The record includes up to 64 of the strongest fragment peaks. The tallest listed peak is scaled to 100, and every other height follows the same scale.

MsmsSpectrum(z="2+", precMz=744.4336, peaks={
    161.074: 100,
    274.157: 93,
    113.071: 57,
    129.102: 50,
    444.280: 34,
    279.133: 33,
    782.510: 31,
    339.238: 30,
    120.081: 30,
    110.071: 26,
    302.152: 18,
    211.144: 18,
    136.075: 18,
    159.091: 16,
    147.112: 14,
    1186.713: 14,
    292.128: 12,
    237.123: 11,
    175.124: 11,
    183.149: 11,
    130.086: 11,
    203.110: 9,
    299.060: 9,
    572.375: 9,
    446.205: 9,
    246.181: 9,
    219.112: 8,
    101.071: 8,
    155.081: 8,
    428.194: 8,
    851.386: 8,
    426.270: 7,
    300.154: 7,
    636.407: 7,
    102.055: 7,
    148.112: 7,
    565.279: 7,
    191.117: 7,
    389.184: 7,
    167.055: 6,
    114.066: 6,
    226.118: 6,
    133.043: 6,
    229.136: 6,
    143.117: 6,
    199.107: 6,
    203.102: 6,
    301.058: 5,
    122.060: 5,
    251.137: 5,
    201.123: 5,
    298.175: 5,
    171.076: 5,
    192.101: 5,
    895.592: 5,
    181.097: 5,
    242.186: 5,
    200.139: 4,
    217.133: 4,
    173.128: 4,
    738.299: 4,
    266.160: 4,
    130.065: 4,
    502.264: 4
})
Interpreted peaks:
- 120.081: imm. F
- 129.102: y1-H2O
- 130.086: y1-NH3
- 147.112: y1
- 161.074: a1
- 173.128: internal-LS-CO
- 181.097: internal-PT-H2O
- 183.149: internal-IP-CO
- 199.107: internal-PT
- 201.123: internal-LS
- 211.144: internal-IP
- 242.186: internal-LK
- 246.181: y2
- 274.157: a2
- 292.128: internal-SGF
- 298.175: internal-PTV
- 302.152: b2
- 339.238: internal-PLK
- 389.184: b3
- 426.270: y4-H2O
- 428.194: b4-H2O
- 444.280: y4
- 446.205: b4
- 572.375: y5
- 636.407: internal-PLKPTV
- 782.510: y7
- 895.592: y8
- 1186.713: y11
Call: (+57.02)-MLSGFIPLKPTVK
Conf.: 65%
Not ruled out: M(+57.02)LSGFIPLKPTVK 10%
Too few site-determining ions to place the modification firmly.
Observed mass: 1486.853 Da

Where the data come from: The sample comes from Rattus norvegicus. Recorded for this sample: method: nanoLC-MS/MS, data-dependent acquisition, label-free. Peptides were produced with trypsin as the protease.